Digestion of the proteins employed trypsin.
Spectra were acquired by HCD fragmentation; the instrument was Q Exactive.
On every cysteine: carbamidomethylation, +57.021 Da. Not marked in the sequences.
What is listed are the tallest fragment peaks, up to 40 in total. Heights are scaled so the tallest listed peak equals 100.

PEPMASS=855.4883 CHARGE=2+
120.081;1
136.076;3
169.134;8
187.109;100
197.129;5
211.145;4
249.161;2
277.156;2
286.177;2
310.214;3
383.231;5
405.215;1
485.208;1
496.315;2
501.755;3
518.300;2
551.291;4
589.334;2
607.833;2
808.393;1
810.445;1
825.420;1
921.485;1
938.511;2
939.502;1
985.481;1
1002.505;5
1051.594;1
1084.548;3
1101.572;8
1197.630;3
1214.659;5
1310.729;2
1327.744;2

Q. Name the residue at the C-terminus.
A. That is alanine (A).

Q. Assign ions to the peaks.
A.
imm Y	136.076
internal PV-CO	169.134
y(2)	187.109
internal PV	197.129
internal LP	211.145
a(2)	249.161
b(2)	277.156
y(3)	286.177
internal LPV	310.214
y(4)	383.231
b(4)	405.215
y(5)	496.315
b(5)	518.300
b(6)	589.334
b(10)-NH3	985.481
b(10)	1002.505
b(11)-NH3	1084.548
b(11)	1101.572
b(12)-NH3	1197.630
b(12)	1214.659
b(13)	1327.744

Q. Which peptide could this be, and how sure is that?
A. YIAGLAGNNQVILPVPA
Match probability: 99%
Could also be: none

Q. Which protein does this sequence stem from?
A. Enolase (NEMVEDRAFT_v1g229475, A7S5Z0), residues 133 to 149; number of other genes with the same peptide: 1.